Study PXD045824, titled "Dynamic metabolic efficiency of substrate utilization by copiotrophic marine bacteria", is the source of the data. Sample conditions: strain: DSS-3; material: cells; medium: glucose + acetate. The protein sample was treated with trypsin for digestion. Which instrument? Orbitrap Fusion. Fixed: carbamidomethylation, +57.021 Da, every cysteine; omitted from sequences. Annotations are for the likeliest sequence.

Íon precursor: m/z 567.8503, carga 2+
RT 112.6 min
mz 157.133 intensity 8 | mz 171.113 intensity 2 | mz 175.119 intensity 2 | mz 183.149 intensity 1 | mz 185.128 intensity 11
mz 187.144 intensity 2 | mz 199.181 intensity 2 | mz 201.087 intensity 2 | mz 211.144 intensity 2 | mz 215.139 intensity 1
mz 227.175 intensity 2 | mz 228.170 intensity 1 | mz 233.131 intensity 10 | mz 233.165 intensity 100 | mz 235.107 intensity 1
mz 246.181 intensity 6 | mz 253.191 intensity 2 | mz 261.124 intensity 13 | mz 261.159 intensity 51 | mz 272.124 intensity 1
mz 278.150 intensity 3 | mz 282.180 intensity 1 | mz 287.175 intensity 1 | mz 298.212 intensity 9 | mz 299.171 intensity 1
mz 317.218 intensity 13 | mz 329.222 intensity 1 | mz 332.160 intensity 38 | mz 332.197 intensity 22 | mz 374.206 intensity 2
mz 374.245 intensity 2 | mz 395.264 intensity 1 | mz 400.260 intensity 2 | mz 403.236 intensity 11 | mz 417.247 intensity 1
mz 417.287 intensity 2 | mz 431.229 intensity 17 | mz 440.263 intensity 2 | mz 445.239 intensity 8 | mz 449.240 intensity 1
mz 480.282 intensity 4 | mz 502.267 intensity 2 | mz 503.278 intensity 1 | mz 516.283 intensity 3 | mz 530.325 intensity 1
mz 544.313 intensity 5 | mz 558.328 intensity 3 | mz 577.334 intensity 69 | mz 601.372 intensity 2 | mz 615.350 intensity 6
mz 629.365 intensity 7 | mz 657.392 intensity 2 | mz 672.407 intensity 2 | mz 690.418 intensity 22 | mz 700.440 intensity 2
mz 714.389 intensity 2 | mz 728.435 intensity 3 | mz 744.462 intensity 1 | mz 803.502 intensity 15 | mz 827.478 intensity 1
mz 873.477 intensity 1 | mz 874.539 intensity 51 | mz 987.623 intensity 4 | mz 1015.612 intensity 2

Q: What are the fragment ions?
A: 246.181 (y2 +VK); 317.218 (y3 +A); 480.282 (y4 +Y); 577.334 (y5 +P); 690.418 (y6 +L); 803.502 (y7 +L); 874.539 (y8 +A); 987.623 (y9 +L); 261.159 (b2 +FL); 332.197 (b3 +A); 228.170 (y2-H2O); 233.165 (a2); 157.133 (LA-CO internal); 183.149 (LP-CO internal); 185.128 (LA internal); 199.181 (LL-CO internal); 211.144 (LP internal); 227.175 (LL internal); 235.107 (YA internal); 261.124 (PY internal); 298.212 (LAL internal); 332.160 (PYA internal); 374.206 (LPY internal); 395.264 (ALLP internal); 431.229 (PYAV internal)

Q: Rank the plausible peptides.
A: FLALLPYAVK 0.99
Probably mixed in: GIQAAEISAILKDQIK, charge 3, m/z 566.66; its peaks: 171.113 (b2); 299.171 (b3); 503.278 (y4); 744.462 (y6); 1015.612 (y9)